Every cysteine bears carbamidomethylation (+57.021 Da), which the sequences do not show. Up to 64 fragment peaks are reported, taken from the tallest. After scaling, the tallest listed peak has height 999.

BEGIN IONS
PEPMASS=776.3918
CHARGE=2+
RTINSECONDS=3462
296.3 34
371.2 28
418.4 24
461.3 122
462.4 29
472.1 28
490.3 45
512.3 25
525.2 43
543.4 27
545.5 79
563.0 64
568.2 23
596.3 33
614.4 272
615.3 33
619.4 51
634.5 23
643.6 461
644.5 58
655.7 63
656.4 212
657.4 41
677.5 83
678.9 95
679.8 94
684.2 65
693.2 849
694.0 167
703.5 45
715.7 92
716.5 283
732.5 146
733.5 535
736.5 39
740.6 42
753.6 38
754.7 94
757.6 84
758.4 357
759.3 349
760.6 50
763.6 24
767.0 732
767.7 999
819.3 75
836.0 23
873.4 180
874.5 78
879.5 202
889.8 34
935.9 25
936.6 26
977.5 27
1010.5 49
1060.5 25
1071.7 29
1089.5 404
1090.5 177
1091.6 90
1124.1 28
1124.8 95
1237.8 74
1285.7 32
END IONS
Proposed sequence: QWINMYPELSHK[Label:13C(6)] - 99%
Modified residues: a heavy SILAC label on K12
Molecular formula: C65[13C]6H104N18O19S
Mass error: +2.8 ppm
Bond coverage: 7 of 11
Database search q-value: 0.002
Protein match: Uroporphyrinogen decarboxylase (HEM12, P32347)
Organism: Saccharomyces cerevisiae
Observed mass: 1550.769 Da
Marked peaks: y4 (490.3) | y9 2+ (563.0) | y5 (619.4) | b5-NH3 (656.4) | b5-NH3 isotope (657.4) | y6 (716.5) | precursor-H2O 2+ (767.7) | y7 (879.5) | y8 (1010.5) | y9 (1124.8) | y10 (1237.8)

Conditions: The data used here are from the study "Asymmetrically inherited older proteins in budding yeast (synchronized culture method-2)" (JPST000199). The sample is from Saccharomyces cerevisiae. The sample: run type: fraction series; material: daughter cells; time: one synchronized cell cycle from virgin G1 cells; fraction: 15. The protein sample was treated with trypsin for digestion. Instrument = LTQ Orbitrap. MS2 resolution: low (0.5 m/z tolerance).